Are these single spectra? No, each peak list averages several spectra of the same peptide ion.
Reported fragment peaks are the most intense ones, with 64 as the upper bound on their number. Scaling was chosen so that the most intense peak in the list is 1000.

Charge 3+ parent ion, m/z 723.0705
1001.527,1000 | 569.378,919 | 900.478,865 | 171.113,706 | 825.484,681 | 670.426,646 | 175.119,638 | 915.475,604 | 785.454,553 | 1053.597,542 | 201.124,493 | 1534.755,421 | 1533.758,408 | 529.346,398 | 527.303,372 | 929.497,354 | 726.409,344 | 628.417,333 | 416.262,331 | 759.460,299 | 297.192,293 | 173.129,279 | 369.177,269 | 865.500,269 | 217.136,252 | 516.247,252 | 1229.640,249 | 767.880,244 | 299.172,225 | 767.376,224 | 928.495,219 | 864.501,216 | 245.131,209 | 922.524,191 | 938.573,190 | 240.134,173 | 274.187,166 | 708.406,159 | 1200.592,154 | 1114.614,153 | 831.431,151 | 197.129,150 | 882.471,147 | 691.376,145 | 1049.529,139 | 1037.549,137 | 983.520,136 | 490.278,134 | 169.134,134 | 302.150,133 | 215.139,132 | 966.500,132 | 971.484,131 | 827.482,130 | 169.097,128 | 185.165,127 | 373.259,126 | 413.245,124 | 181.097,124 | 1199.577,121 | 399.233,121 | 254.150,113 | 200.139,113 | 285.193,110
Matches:
- LGQKPTTVIDLTDDTPVVVR [confident]
Modifications: none
Share of listed intensity explained: 56%
Bonds covered: 14 of 19
Residues the ladder does not order: L1-G2, K4-T7, P16-V17
Identified fragments:
y1	175.119
y2	274.187
y3	373.259
y5	569.378
y5++	285.193
y6	670.426
y7	785.454
y8	900.478
y9	1001.527
y10	1114.614
y11	1229.640
b2	171.113
b3	299.172
b7	726.409
b8	825.484
b8++	413.245
b9	938.573
b10	1053.597
b10++	527.303
y8-H2O	882.471
y9-H2O	983.520
b5-NH3++	254.150
b7-H2O	708.406
int PV-CO	169.134
int TV-CO	173.129
int PV	197.129
int TV	201.124
int LT	215.139

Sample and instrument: The material is from Escherichia coli. How were the ions fragmented? By HCD.